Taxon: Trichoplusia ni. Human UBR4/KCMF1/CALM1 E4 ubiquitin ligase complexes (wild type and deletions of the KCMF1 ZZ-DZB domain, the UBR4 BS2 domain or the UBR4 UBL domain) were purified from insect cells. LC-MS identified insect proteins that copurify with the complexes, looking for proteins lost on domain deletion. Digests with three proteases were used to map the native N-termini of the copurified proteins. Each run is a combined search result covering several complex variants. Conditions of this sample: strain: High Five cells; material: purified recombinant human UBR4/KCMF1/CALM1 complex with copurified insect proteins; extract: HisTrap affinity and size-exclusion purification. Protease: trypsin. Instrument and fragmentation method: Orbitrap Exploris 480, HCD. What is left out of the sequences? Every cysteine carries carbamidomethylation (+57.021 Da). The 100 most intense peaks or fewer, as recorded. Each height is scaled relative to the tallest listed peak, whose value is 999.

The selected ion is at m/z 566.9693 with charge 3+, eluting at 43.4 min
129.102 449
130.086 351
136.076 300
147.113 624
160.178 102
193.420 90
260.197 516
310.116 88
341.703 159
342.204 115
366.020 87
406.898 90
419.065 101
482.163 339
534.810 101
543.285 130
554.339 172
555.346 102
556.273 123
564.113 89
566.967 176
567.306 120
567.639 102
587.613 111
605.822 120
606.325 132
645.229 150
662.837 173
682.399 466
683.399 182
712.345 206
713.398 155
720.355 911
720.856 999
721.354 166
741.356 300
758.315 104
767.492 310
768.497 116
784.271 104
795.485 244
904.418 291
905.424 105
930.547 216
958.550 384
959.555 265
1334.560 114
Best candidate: IGRVQQIYHDNDLK [99%]
Modifications: none
Calculated mass: 1697.8849 Da
Matched intensity: 82%
Bond coverage: 8 of 13
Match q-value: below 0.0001
Taxon: Trichoplusia ni
Fragment assignments:
* 147.113 = y1
* 260.197 = y2
* 741.356 = y6
* 904.418 = y7
* 554.339 = b5
* 682.399 = b6
* 341.703 = b6 2+
* 795.485 = b7
* 958.550 = b8
* 605.822 = b10 2+
* 662.837 = b11 2+
* 720.355 = b12 2+
* 129.102 = y1-H2O
* 130.086 = y1-NH3
* 767.492 = a7
* 930.547 = a8
* 566.967 = prec 3+
* 482.163 = internal HDND
* 136.076 = immonium Y
* 342.204 = b6 2+ isotope
* 555.346 = b5 isotope
* 567.306 = prec 3+ isotope
* 567.639 = prec 3+ 2nd isotope
* 606.325 = b10 2+ isotope
* 683.399 = b6 isotope
* 720.856 = b12 2+ isotope
* 721.354 = b12 2+ 2nd isotope
* 768.497 = a7 isotope
* 905.424 = y7 isotope
* 959.555 = b8 isotope